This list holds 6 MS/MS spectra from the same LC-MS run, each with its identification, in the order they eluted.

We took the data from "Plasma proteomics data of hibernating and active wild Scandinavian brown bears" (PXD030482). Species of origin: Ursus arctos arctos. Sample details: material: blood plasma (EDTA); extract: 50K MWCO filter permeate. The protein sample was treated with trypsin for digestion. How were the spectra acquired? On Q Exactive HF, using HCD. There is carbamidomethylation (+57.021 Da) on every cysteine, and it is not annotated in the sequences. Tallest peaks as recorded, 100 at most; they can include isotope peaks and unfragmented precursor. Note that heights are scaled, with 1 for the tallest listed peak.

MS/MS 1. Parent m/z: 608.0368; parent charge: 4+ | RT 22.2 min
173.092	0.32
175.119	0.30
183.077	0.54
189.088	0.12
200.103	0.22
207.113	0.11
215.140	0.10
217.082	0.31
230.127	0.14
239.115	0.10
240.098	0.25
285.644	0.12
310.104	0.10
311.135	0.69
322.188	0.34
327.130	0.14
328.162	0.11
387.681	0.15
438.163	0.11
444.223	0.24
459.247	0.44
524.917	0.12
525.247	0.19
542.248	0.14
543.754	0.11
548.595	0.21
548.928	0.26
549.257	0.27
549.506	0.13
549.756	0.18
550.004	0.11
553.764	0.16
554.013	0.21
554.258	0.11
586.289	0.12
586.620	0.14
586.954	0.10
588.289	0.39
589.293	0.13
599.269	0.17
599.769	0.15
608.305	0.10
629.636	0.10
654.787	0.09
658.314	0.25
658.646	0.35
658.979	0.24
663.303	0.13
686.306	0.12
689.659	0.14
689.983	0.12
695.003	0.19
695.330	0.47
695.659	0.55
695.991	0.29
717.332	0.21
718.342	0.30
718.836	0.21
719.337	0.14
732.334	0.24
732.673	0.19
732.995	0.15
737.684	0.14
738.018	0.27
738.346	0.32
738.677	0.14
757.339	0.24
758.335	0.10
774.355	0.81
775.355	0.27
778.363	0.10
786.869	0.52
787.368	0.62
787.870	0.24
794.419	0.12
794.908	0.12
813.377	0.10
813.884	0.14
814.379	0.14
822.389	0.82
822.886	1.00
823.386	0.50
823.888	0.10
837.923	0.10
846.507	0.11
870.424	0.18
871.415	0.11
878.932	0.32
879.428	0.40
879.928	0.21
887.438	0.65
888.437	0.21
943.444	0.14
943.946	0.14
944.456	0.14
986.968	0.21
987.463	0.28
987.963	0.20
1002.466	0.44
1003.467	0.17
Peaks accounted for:
  175.119 y1
  322.188 y2
  459.247 y3
  230.127 y3²⁺
  588.289 y4
  717.332 y5
  774.355 y6
  387.681 y6²⁺
  887.438 y7
  444.223 y7²⁺
  1002.466 y8
  718.342 y11²⁺
  786.869 y12²⁺
  524.917 y12³⁺
  822.389 y13²⁺
  548.595 y13³⁺
  878.932 y14²⁺
  586.289 y14³⁺
  943.444 y15²⁺
  986.968 y16²⁺
  658.314 y16³⁺
  285.644 y4-H2O²⁺
  778.363 y12-NH3²⁺
  813.377 y13-H2O²⁺
  183.077 b2-H2O
  311.135 b3-H2O
  173.092 a2
  189.088 internal-SE-CO
  200.103 internal-AQ
  217.082 internal-SE
  328.162 internal-AQQ
  525.247 y12³⁺ iso1
  548.928 y13³⁺ iso1
  586.620 y14³⁺ iso1
  586.954 y14³⁺ iso2
  589.293 y4 iso1
  658.646 y16³⁺ iso1
  658.979 y16³⁺ iso2
  775.355 y6 iso1
  787.368 y12²⁺ iso1
  787.870 y12²⁺ iso2
  813.884 y13-H2O²⁺ iso1
  814.379 y13-H2O²⁺ iso2
  822.886 y13²⁺ iso1
  823.386 y13²⁺ iso2
  823.888 y13²⁺ iso3
  879.428 y14²⁺ iso1
  879.928 y14²⁺ iso2
  888.437 y7 iso1
  943.946 y15²⁺ iso1
  944.456 y15²⁺ iso2
  987.463 y16²⁺ iso1
  987.963 y16²⁺ iso2
  1003.467 y8 iso1
Peptide call: EAQQSEIAHRYNDLGEEHFR
P(correct): 0.99
Close rivals: nothing close

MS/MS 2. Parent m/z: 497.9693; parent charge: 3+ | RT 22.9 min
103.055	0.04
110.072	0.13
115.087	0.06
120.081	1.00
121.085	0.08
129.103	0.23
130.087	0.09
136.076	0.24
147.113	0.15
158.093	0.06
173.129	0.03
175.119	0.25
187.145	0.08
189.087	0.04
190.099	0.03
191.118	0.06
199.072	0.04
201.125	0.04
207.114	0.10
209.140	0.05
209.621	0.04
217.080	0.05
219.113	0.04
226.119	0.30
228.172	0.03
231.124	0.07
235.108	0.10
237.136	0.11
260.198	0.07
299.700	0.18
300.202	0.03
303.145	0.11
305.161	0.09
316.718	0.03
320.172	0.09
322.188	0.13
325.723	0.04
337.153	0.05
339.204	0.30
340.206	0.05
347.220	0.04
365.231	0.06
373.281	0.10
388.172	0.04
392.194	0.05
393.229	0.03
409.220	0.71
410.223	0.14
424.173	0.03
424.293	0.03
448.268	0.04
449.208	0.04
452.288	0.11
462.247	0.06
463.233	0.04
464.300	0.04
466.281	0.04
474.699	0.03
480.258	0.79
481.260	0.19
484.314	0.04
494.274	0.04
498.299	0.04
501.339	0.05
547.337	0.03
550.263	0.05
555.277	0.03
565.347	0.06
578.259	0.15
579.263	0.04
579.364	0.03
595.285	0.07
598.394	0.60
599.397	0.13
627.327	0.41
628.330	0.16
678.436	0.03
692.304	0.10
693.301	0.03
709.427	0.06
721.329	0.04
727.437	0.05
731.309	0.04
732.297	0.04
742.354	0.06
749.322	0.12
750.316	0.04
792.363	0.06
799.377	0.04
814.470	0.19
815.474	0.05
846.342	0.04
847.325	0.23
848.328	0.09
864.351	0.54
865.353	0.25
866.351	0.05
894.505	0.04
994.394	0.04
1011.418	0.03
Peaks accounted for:
  147.113 y1
  260.198 y2
  373.281 y3
  187.145 y3²⁺
  501.339 y4
  598.394 y5
  299.700 y5²⁺
  727.437 y6
  814.470 y7
  228.172 b2
  365.231 b3
  464.300 b4
  565.347 b5
  678.436 b6
  894.505 b8
  129.103 y1-H2O
  130.087 y1-NH3
  484.314 y4-NH3
  709.427 y6-H2O
  347.220 b3-H2O
  547.337 b5-H2O
  339.204 internal-PQI
  452.288 internal-PQII
  466.281 internal-KHVT
  110.072 H immonium
  300.202 y5²⁺ iso1
  340.206 internal-PQI iso1
  599.397 y5 iso1
  815.474 y7 iso1
Peptide call: VKHVTLSEPQIIK
P(correct): 0.99
Close rivals: nothing close
Likely interfering peptide: YREENGDFASFR [z=3] - y1 175.119, b2 320.172, y2 322.188, y3 409.220, y4 480.258, b4 578.259, y5 627.327, b5 692.304, y6 742.354, b6 749.322, y7 799.377, b7 864.351, b8 1011.418

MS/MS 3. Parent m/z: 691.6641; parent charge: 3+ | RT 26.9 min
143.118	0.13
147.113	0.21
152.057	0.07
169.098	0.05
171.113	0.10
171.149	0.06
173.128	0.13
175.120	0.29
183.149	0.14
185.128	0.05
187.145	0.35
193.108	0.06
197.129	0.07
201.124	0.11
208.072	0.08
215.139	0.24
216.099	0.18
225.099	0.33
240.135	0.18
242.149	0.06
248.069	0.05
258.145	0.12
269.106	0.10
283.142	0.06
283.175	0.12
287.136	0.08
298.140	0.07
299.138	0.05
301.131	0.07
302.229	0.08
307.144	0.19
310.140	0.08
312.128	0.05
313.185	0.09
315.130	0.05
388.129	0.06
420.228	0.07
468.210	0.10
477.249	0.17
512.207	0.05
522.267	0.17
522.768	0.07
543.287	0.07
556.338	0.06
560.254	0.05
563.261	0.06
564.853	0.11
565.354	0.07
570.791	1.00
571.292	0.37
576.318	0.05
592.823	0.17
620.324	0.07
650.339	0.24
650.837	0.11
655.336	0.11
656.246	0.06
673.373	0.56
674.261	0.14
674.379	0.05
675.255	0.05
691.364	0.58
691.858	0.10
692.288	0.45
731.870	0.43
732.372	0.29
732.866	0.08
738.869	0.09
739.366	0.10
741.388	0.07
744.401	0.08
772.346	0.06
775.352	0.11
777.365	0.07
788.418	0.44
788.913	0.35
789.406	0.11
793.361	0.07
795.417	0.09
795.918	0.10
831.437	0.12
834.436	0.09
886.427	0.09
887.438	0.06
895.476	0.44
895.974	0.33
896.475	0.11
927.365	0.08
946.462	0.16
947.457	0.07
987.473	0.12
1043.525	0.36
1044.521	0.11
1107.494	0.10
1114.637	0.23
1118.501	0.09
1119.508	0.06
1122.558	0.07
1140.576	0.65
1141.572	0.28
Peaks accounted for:
  147.113 y1
  307.144 y2
  420.228 y3
  477.249 y4
  576.318 y5
  673.373 y6
  744.401 y7
  831.437 y8
  946.462 y9
  1043.525 y10
  522.267 y10²⁺
  1140.576 y11
  570.791 y11²⁺
  216.099 b2
  287.136 b3
  1122.558 y11-H2O
  674.261 b7-H2O
  310.140 internal-PPD
  313.185 internal-ALQ
  468.210 internal-PPDSA
  522.768 y10²⁺ iso1
  571.292 y11²⁺ iso1
  674.379 y6 iso1
  1044.521 y10 iso1
  1141.572 y11 iso1
Peptide call: SQASSCALQPPDSAPVGLCK
P(correct): 0.99
Close rivals: nothing close

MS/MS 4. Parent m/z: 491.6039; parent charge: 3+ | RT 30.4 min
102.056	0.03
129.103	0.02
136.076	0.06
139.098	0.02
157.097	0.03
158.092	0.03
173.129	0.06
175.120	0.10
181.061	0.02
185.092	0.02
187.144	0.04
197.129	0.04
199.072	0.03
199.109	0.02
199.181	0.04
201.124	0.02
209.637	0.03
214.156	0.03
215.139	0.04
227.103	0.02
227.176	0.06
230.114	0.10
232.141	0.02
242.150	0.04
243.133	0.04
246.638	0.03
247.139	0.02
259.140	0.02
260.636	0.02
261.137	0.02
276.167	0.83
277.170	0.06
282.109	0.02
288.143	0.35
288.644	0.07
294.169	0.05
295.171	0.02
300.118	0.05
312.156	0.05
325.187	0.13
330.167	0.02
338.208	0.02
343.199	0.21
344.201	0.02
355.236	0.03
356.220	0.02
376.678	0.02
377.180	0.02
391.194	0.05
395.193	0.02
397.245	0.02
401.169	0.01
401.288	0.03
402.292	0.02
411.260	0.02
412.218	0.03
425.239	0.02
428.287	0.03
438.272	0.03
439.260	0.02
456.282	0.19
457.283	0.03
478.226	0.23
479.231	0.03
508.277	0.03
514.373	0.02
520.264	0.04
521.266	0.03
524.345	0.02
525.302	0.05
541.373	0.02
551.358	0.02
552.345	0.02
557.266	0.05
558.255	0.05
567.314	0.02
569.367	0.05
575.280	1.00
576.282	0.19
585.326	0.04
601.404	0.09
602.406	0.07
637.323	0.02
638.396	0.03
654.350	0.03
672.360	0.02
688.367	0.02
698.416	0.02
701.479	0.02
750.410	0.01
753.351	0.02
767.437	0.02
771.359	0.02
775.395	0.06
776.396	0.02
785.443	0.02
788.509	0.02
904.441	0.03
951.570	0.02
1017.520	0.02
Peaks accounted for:
  175.120 y1
  276.167 y2
  391.194 y3
  478.226 y4
  575.280 y5
  288.143 y5²⁺
  688.367 y6
  775.395 y7
  904.441 y8
  1017.520 y9
  215.139 b2
  343.199 b3
  456.282 b4
  569.367 b5
  698.416 b6
  785.443 b7
  158.092 y1-NH3
  259.140 y2-NH3
  557.266 y5-H2O
  558.255 y5-NH3
  197.129 b2-H2O
  325.187 b3-H2O
  438.272 b4-H2O
  439.260 b4-NH3
  551.358 b5-H2O
  552.345 b5-NH3
  767.437 b7-H2O
  187.144 a2
  428.287 a4
  541.373 a5
  157.097 internal-PS-CO
  173.129 internal-SL-CO
  185.092 internal-PS
  199.181 internal-LL-CO
  201.124 internal-SL
  214.156 internal-QL-CO
  227.176 internal-LL
  230.114 internal-TQ
  242.150 internal-QL
  243.133 internal-LE
  282.109 internal-PSD-H2O
  300.118 internal-PSD
  312.156 internal-LES-H2O
  330.167 internal-LES
  338.208 internal-LLE-H2O
  355.236 internal-QLL
  356.220 internal-LLE
  401.169 internal-PSDT
  102.056 E immonium
  277.170 y2 iso1
  288.644 y5²⁺ iso1
  344.201 b3 iso1
  457.283 b4 iso1
  479.231 y4 iso1
  576.282 y5 iso1
  776.396 y7 iso1
Peptide call: ITQLLESLPSDTR
P(correct): 0.99
Close rivals: nothing close
Likely interfering peptide: RHPEYSVSLLLR [z=3] - b2 294.169, y3 401.288, y4 514.373, b4 520.264, y5 601.404

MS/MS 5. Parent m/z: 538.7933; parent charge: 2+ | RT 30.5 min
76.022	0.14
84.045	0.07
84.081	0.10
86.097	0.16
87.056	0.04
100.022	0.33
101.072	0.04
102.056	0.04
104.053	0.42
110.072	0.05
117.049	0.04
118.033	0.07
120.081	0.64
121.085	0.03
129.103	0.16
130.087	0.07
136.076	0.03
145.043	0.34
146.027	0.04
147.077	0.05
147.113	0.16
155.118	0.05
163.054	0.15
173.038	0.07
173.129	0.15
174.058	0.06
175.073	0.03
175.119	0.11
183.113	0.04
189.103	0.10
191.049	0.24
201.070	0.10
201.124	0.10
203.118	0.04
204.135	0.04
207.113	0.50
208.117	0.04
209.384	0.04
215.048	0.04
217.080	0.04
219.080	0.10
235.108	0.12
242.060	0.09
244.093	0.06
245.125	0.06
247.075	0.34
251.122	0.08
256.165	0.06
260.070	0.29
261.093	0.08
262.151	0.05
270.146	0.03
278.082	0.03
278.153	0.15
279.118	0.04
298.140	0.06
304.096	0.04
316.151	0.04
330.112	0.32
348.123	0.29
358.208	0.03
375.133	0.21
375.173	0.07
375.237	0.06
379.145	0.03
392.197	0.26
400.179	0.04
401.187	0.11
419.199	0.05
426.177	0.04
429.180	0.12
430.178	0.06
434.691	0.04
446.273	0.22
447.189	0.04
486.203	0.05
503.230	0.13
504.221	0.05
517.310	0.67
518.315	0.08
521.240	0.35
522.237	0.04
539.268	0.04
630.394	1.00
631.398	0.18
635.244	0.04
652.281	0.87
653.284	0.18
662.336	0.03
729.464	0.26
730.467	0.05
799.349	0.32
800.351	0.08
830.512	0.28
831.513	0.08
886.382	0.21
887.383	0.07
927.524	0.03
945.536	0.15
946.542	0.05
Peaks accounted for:
  175.119 y1
  262.151 y2
  375.237 y3
  446.273 y4
  517.310 y5
  630.394 y6
  729.464 y7
  830.512 y8
  945.536 y9
  247.075 b2
  348.123 b3
  447.189 b4
  245.125 y2-NH3
  358.208 y3-NH3
  927.524 y9-H2O
  330.112 b3-H2O
  429.180 b4-H2O
  219.080 a2
  419.199 a4
  256.165 internal-IAA
  298.140 internal-DTV-H2O
  316.151 internal-DTV
  86.097 L/I immonium
  104.053 M immonium
  518.315 y5 iso1
  631.398 y6 iso1
  730.467 y7 iso1
  831.513 y8 iso1
  946.542 y9 iso1
Peptide call: MDTVIAALSR
P(correct): 0.99
Close rivals: nothing close

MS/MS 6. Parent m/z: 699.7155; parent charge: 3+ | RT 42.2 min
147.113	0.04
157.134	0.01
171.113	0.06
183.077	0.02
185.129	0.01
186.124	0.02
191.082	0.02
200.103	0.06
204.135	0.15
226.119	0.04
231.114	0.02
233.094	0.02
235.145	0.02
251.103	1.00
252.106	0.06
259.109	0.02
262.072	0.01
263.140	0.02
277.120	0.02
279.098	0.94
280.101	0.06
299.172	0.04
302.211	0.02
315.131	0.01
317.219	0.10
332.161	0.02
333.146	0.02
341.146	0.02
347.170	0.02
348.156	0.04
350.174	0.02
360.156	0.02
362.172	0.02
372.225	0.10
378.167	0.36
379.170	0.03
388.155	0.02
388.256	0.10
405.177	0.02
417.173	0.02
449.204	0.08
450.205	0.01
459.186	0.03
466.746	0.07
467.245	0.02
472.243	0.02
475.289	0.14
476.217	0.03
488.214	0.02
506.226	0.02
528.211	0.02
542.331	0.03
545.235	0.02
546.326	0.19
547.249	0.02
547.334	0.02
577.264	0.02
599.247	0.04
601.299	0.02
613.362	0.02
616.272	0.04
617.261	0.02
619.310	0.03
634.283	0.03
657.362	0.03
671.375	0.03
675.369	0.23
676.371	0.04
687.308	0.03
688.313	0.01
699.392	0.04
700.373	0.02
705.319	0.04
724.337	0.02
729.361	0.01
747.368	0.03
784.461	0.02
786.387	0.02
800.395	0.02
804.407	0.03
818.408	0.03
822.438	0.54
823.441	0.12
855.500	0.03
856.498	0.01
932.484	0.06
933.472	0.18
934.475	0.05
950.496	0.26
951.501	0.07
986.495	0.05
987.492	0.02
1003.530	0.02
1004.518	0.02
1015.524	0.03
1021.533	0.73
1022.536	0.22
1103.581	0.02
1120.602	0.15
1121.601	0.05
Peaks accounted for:
  147.113 y1
  372.225 y3
  542.331 y5
  671.375 y6
  784.461 y7
  855.500 y8
  1015.524 y9
  185.129 b2
  613.362 b6
  157.134 a2
  856.498 y8 iso1
Peptide call: LATDVLLENICALEGLPQK
P(correct): 0.90
Close rivals: nothing close
Likely interfering peptide: DYVAQFEASALGK [z=2] - y2 204.135, b2 279.098, y3 317.219, b3 378.167, y4 388.256, b4 449.204, y5 475.289, y6 546.326, b5 577.264, y7 675.369, b6 724.337, y8 822.438, y9 950.496, y10 1021.533, y11 1120.602